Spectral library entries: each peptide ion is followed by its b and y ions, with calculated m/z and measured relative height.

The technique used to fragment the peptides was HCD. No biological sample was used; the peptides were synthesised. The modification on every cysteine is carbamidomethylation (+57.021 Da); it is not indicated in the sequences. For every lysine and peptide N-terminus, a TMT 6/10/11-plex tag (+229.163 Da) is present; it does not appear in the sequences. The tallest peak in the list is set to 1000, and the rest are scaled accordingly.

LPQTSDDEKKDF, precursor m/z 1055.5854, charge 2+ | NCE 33
(343.254 1000) [b1]
(884.462 800) [y11²⁺]
(973.046 340) [b11²⁺]
(1767.917 270) [y11]
(1124.672 200) [y5]
(1239.698 160) [y6]
(986.499 130) [b7]
(620.353 110) [y6²⁺]
(871.472 100) [b6]
(995.629 90) [y4]
(568.366 70) [b3]
(1542.805 70) [y9]
(638.371 60) [y3]
(771.906 50) [y9²⁺]
(915.532 50) [b10²⁺]
(440.307 30) [b2]
(1441.757 30) [y8]
(721.382 20) [y8²⁺]
(736.904 20) [b9²⁺]
(1115.542 20) [b8]
(1354.725 20) [y7]
(669.413 10) [b4]
(756.445 10) [b5]

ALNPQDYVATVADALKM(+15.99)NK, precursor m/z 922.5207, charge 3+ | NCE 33
(528.334 1000) [b3]
(868.473 640) [b6]
(414.291 410) [b2]
(301.207 380) [b1]
(589.870 270) [y6²⁺]
(1031.536 240) [b7]
(1130.604 170) [b8]
(376.276 150) [y1]
(1201.641 150) [b9]
(1119.614 140) [y16²⁺]
(490.319 120) [y2]
(1065.104 120) [b16²⁺]
(753.446 110) [b5]
(1587.822 110) [b13]
(1364.797 90) [y8]
(949.545 70) [y13²⁺]
(1302.689 70) [b10]
(637.354 60) [y3]
(994.612 60) [y4]
(682.902 50) [y8²⁺]
(782.960 50) [y10²⁺]
(1178.733 50) [y6]
(497.810 40) [y4²⁺]
(647.384 40) [y7²⁺]
(818.479 40) [y11²⁺]
(1107.696 40) [y5]
(1176.635 40) [y17²⁺]
(1293.760 40) [y7]
(1635.950 40) [y11]
(554.352 30) [y5²⁺]
(625.387 30) [b4]
(868.013 30) [y12²⁺]
(1195.643 30) [b18²⁺]
(1401.758 30) [b11]
(1472.795 30) [b12]
(732.436 20) [y9²⁺]
(1007.058 20) [y14²⁺]
(1233.177 20) [y18²⁺]
(1463.866 20) [y9]
(1564.913 20) [y10]
(1658.859 20) [b14]
(1071.088 10) [y15²⁺]

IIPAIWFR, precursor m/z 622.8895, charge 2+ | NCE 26
(789.441 1000) [y6]
(456.338 960) [b2]
(343.254 690) [b1]
(902.525 660) [y7]
(737.512 600) [b5]
(175.119 480) [y1]
(923.592 380) [b6]
(1070.660 310) [b7]
(624.428 110) [b4]
(508.267 50) [y3]
(322.187 30) [y2]
(692.388 30) [y5]
(395.224 20) [y6²⁺]

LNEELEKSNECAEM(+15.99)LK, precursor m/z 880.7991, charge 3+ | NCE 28
(822.946 1000) [b10²⁺]
(376.276 861) [y1]
(343.254 750) [b1]
(657.887 694) [b7²⁺]
(1003.001 611) [b13²⁺]
(758.425 444) [b9²⁺]
(996.506 444) [y6]
(701.403 417) [b8²⁺]
(938.480 417) [b12²⁺]
(489.360 389) [y2]
(842.444 389) [y10²⁺]
(586.340 361) [b3]
(715.382 333) [b4]
(902.961 333) [b11²⁺]
(957.509 306) [b6]
(828.466 250) [b5]
(963.507 222) [y12²⁺]
(457.297 194) [b2]
(1028.029 194) [y13²⁺]
(1133.061 194) [b15²⁺]
(636.395 167) [y3]
(765.438 167) [y4]
(1149.572 167) [y15²⁺]

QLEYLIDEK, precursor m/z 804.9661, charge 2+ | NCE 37
(358.229 1000) [b1]
(505.318 1000) [y2]
(600.355 880) [b3]
(763.419 650) [b4]
(876.503 480) [b5]
(376.276 460) [y1]
(620.345 440) [y3]
(471.313 400) [b2]
(733.429 330) [y4]
(1104.614 300) [b7]
(846.513 240) [y5]
(1009.577 230) [y6]
(1251.703 190) [y8]
(989.587 180) [b6]
(1138.619 140) [y7]
(1233.656 70) [b8]